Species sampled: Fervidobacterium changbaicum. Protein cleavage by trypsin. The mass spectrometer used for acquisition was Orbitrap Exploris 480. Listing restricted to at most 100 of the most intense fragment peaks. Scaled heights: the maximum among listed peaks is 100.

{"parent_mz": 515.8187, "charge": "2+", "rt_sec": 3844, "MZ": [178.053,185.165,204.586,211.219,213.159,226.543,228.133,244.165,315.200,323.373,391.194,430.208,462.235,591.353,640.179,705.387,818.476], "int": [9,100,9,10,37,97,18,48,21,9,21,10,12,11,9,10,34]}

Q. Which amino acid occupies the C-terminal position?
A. Lysine (K)

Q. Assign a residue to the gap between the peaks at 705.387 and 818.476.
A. The gap comes to 113.089. The residue that fits is leucine or isoleucine (L/I), residue mass 113.084.

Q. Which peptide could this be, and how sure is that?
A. LVLNYLAPK
Confidence: 0.99

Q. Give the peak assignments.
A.
a2	185.165
b2	213.159
int(LN)	228.133
y2	244.165
y3	315.200
int(LNY)	391.194
int(NYLA)	462.235
y5	591.353
y6	705.387
y7	818.476

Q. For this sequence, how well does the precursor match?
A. The error is +0.6 ppm relative to the theoretical m/z of 515.8184.

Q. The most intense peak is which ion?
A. The ion at m/z 185.165 is a2, corresponding to the first 2 residues (LV), charge 1+, minus CO.

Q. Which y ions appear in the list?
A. y2, y3, y5, y6 and y7.